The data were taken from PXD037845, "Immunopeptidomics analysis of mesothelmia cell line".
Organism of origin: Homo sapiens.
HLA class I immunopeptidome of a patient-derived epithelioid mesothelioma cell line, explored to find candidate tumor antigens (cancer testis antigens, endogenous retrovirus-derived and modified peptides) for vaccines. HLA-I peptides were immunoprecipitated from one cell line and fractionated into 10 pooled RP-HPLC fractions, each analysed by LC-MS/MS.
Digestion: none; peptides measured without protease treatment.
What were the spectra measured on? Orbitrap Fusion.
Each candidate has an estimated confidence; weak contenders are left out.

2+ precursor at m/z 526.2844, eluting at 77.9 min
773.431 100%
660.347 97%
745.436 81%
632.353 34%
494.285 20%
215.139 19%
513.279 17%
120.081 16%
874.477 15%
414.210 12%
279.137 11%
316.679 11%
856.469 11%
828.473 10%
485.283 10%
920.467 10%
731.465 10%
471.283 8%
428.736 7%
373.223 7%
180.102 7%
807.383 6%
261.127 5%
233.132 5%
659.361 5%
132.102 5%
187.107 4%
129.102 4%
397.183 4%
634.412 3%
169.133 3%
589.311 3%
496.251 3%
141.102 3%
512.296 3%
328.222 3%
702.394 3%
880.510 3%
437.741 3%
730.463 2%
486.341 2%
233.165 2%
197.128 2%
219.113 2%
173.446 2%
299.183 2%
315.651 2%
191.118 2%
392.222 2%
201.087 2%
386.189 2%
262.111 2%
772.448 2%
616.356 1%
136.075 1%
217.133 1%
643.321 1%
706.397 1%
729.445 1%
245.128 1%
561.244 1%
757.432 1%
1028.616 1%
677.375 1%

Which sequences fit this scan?
1. AARDVFLM(+15.99)L [99%]

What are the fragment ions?
120.081 (F immonium) | 132.102 (y1+) | 215.139 (y2-CH4SO+) | 261.127 (y2-H2O+) | 279.137 (y2+) | 299.183 (b3+) | 328.222 (y3-CH4SO+) | 392.222 (y3+) | 397.183 (b4-NH3+) | 414.210 (b4+) | 485.283 (a5+) | 494.285 (parent-CH4SO++) | 496.251 (b5-NH3+) | 513.279 (b5+) | 632.353 (a6+) | 643.321 (b6-NH3+) | 660.347 (b6+) | 745.436 (a7+) | 773.431 (b7+) | 856.469 (b8-CH4SO+) | 920.467 (b8+)

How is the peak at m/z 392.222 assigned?
The peak at m/z 392.222 is y3+: the last 3 residues (LML), charge 1+.